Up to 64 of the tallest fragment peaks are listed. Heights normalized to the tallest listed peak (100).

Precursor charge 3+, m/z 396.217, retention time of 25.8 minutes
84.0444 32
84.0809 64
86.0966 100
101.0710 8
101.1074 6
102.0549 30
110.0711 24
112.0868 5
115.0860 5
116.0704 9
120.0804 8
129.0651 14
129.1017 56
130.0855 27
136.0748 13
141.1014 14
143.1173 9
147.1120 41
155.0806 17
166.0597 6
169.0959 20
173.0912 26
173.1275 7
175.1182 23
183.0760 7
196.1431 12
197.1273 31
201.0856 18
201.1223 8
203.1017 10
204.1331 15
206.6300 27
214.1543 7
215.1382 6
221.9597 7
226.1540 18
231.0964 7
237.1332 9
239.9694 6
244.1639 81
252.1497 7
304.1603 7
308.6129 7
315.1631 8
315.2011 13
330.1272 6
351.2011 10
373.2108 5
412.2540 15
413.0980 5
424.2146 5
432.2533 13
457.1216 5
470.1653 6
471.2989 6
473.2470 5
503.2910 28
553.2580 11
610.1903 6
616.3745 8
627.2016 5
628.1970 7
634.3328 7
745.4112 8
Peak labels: y1 at 175.1182; y2 at 304.1603; y3 at 432.2533; y4 at 503.2910; y4^2 at 252.1497; y5 at 616.3745; y6 at 745.4112; y6^2 at 373.2108; y8^2 at 473.2470; b4-H2O at 424.2146; b5-H2O at 553.2580; a1 at 101.0710; a2 at 214.1543; int. AEE at 330.1272; imm. E-H2O at 84.0444; imm. K-NH3 at 84.0809; imm. L/I at 86.0966; imm. K at 101.1074; imm. E at 102.0549; imm. R-NH3 at 112.0868
Candidate: QIAEEIAKER
Certainty: near certain
Formula: C50H87N15O18 | Calculated monoisotopic mass: 1185.6354 Da | Intensity explained: 36% | Backbone bonds with an ion: 7 of 9 | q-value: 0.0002 | Organism: Nitrospira moscoviensis | Order taken from the database: Q1-I2, A3-E4

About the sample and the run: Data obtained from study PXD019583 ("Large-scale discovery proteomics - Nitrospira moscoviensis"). Sample origin: Nitrospira moscoviensis. Conditions of this sample: run type: fraction series; strain: M-1; genome: NZ_CP011801.1; material: cells; medium: NOB mineral salts medium with nitrite; setting: membrane bioreactor, steady state; extract: soluble protein fraction, high pH reversed-phase fractionated; fraction: high pH fraction 2. Proteins were cut into peptides with trypsin. The instrument was Q Exactive.